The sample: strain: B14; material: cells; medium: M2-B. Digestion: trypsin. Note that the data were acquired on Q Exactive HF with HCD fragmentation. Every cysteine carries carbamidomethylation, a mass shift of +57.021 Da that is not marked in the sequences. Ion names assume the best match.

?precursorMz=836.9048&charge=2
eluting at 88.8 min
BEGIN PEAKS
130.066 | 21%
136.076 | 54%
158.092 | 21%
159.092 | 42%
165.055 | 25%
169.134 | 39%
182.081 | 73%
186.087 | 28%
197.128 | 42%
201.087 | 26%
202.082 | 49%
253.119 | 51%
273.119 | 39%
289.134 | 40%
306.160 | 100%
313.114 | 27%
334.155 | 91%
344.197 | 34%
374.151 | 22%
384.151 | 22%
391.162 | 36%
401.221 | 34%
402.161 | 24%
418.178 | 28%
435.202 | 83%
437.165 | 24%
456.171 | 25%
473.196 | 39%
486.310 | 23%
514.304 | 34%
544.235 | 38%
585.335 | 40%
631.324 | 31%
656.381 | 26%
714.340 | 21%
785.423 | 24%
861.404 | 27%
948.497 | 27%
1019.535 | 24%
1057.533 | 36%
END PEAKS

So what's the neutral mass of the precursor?
1671.795 Da, which is the difference m/z − 1.00728 multiplied by 2.

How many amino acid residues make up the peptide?
15 amino acid residues.

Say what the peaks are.
182.081: y1
253.119: y2
334.155: b2
435.202: b3
631.324: b5
948.497: b8
1019.535: b9
437.165: y4-NH3
306.160: a2
158.092: internal-NA-CO
169.134: internal-PV-CO
186.087: internal-NA
197.128: internal-PV
201.087: internal-AE
202.082: internal-SN
273.119: internal-SNA
344.197: internal-PVF
401.221: internal-PVFG
402.161: internal-AESN
514.304: internal-PVFGL
585.335: internal-PVFGLA
136.076: immonium Y
159.092: immonium W

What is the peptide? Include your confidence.
#1 WFTPVFGLAAESNAY (confidence 99%)